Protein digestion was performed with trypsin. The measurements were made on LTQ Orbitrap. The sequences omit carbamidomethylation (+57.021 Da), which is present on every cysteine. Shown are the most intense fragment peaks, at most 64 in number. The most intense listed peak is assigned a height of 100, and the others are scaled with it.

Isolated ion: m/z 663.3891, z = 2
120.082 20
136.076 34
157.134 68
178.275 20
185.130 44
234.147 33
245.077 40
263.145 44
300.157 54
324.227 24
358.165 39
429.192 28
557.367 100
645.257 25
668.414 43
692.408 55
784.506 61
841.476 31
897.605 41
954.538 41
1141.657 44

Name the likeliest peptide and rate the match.
ALDEIVQPIISK
Conf.: secure

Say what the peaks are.
m/z 557.37: y5+
m/z 157.13: a2+
m/z 784.51: y7+
m/z 300.16: b3+
m/z 185.13: b2+
m/z 1141.66: y10+
m/z 668.41: y6-NH3+
m/z 245.08: int DE
m/z 358.17: int LDE
m/z 234.15: y2+

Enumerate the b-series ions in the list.
b2 and b3.

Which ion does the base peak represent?
The peak at m/z 557.367 is the ion y5+, which here means the last 5 residues (PIISK), charge 1+.